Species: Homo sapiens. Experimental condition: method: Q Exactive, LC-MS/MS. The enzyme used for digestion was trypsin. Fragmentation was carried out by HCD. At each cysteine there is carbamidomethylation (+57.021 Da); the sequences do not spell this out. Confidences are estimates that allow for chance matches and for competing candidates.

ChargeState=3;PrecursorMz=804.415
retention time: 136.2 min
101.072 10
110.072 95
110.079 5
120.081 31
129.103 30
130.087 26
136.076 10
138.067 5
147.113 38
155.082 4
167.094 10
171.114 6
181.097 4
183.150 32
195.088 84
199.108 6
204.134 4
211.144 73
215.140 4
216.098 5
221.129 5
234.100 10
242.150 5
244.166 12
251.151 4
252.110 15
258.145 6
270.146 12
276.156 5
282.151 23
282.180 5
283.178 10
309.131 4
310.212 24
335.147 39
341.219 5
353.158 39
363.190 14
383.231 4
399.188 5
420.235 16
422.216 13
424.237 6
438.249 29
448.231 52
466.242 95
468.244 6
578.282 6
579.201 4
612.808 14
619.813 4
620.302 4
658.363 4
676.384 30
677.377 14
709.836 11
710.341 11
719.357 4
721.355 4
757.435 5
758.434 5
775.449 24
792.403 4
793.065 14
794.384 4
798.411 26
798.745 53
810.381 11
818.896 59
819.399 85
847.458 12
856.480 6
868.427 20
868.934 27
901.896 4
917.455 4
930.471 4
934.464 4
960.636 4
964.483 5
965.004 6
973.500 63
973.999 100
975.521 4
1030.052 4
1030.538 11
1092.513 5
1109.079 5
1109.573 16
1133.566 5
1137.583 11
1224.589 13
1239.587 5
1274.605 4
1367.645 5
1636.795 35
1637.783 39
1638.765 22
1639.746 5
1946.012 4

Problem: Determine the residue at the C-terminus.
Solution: The residue is lysine (K).

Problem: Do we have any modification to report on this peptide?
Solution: Yes. On the peptide: deamidation on Q14.

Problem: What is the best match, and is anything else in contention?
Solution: HGGTIPIVPTAEFQ(+0.98)DRISGASEK
Estimated confidence: 0.98

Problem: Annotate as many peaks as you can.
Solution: 974.00 -> y18^2 13C, 466.24 -> b5, 110.07 -> H immonium, 819.40 -> y15^2 13C, 195.09 -> b2, 211.14 -> int(IP), 973.50 -> y18^2, 818.90 -> y15^2, 798.75 -> precursor-NH3^3, 448.23 -> b5-H2O, 335.15 -> b4-H2O, 353.16 -> b4, 147.11 -> y1, 1636.80 -> y15, 183.15 -> int(IP-CO), 120.08 -> F immonium, 676.38 -> b7, 129.10 -> y1-H2O, 438.25 -> a5, 868.93 -> y16^2 13C, 798.41 -> precursor-H2O^3, 130.09 -> y1-NH3, 310.21 -> int(PIV), 775.45 -> b8, 282.15 -> b6^2, 868.43 -> y16^2, 252.11 -> b3, 363.19 -> y3, 270.15 -> int(PTA), 847.46 -> y8, 1137.58 -> y22^2, 810.38 -> y15-NH3^2, 167.09 -> a2, 234.10 -> b3-H2O, 424.24 -> y8^2, 199.11 -> int(PT), 171.11 -> int(PT-CO), 578.28 -> y6, 258.15 -> y2-H2O, 964.48 -> y18-H2O^2, 1109.08 -> y21^2, 216.10 -> int(GGT), 399.19 -> int(PTAE), 276.16 -> y2, 1367.65 -> y12, 757.44 -> b8-H2O, 1946.01 -> y18, 215.14 -> int(TI), 658.36 -> b7-H2O, 181.10 -> int(PT-H2O), 1030.05 -> y19^2, 619.81 -> y11^2